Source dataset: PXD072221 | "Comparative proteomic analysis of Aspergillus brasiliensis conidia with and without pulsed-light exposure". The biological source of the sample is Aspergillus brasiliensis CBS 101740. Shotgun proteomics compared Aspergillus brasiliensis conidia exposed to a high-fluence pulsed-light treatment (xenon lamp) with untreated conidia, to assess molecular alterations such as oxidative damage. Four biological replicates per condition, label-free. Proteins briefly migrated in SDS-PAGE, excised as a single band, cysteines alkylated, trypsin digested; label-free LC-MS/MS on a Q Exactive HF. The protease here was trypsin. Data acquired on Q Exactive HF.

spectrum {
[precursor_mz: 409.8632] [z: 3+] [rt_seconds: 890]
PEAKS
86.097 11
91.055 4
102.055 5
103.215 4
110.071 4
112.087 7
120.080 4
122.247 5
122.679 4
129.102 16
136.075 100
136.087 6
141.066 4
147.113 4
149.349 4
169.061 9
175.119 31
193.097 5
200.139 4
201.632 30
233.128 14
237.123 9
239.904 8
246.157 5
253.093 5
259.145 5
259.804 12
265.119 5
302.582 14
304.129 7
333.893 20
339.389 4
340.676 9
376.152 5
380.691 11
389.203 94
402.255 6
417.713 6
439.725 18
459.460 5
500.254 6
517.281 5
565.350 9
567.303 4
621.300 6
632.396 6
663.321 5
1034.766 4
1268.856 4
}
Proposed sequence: EGYTPYDARR (0.99)
Elemental formula: C53H78N16O18
Precursor mass error: -0.2 ppm
Bonds covered: 6 of 9
Protein match: Cholesterol oxidase (ASPBRDRAFT_204420, A0A1L9URA2)
Measured neutral mass: 1226.568 Da
Residues whose order the peaks leave open: E1-Y3, A8-R9
Peak annotations: 102.055 a1, 112.087 immonium R-17, 136.075 immonium Y, 169.061 b2-18, 175.119 y1, 201.632 y3^2, 237.123 int(YT-28), 259.145 y4^2, 265.119 int(YT), 340.676 y5^2, 380.691 y6-17^2, 389.203 y6^2, 402.255 y3, 439.725 y7^2, 500.254 y4-17, 517.281 y4, 663.321 y5-17